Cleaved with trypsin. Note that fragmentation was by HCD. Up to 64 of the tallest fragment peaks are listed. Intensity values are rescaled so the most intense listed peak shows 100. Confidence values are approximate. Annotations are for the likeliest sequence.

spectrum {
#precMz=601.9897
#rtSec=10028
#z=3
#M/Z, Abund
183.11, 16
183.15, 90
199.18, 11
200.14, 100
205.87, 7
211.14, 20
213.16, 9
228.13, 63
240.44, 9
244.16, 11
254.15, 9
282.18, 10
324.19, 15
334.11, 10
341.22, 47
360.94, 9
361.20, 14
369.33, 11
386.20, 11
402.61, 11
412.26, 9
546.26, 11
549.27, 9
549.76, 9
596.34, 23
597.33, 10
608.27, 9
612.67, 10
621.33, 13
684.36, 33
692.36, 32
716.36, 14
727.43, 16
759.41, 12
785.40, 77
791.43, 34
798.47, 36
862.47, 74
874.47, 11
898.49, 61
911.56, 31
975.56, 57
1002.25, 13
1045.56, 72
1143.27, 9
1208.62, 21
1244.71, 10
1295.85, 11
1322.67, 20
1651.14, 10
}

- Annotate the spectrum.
  183.15 a2, 211.14 b2, 282.18 b3, 361.20 y2, 386.20 internal-ASLN, 596.34 b6, 597.33 y4, 684.36 y5, 759.41 b7, 785.40 y6, 898.49 y7, 1045.56 y8, 1208.62 y9, 1322.67 y10

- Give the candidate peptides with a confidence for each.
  {"PIASLNYFLTSHVWR": "very high, 99%"}

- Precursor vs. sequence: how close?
  Referenced to the computed m/z of 601.9895, the error is +0.3 ppm.

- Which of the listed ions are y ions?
  y2, y4, y5, y6, y7, y8, y9 and y10.

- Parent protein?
  Probable phosphoketolase (CT1524, Q8KCA0), residues 516 to 530.